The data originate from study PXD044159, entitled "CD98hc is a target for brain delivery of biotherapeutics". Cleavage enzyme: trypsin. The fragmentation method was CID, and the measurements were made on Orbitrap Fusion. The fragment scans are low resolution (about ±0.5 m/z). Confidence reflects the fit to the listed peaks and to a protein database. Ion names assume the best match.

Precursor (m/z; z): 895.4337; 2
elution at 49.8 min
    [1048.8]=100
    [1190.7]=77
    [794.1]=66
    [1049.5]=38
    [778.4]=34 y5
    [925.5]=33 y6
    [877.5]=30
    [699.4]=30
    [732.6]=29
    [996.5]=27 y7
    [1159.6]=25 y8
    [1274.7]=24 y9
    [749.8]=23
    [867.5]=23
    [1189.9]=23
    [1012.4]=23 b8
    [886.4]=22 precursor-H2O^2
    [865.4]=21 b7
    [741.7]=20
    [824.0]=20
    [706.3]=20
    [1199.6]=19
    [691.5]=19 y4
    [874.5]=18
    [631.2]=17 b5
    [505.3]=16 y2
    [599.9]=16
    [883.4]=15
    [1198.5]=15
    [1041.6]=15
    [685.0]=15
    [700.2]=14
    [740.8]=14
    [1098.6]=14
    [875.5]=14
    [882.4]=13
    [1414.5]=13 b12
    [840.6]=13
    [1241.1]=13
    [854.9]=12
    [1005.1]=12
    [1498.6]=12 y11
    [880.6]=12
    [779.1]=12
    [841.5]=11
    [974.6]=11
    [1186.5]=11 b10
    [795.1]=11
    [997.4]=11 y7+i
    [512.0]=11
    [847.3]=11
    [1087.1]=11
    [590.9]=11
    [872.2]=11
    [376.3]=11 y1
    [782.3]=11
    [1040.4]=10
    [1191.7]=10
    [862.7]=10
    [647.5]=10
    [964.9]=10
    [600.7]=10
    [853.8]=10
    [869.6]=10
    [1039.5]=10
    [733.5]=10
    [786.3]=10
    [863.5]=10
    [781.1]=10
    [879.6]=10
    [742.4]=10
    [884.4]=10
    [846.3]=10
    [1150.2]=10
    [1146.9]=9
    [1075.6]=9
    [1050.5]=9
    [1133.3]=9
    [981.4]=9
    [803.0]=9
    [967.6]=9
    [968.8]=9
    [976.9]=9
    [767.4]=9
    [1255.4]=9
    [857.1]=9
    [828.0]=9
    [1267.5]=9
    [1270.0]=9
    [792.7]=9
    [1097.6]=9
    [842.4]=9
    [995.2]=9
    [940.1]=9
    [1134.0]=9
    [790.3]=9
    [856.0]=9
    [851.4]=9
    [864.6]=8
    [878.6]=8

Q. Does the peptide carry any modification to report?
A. Yes - a TMT 6/10/11-plex tag on K13.

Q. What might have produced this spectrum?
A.
1) YQSHDYAFSSVEK[TMT6plex] | firm

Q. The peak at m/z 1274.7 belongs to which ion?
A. The ion observed at m/z 1274.7 is y9. It represents the last 9 residues (DYAFSSVEK), charge 1+.

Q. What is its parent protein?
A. Prenylcysteine oxidase 1 (PCYOX1, Q9UHG3), residues 169 to 181.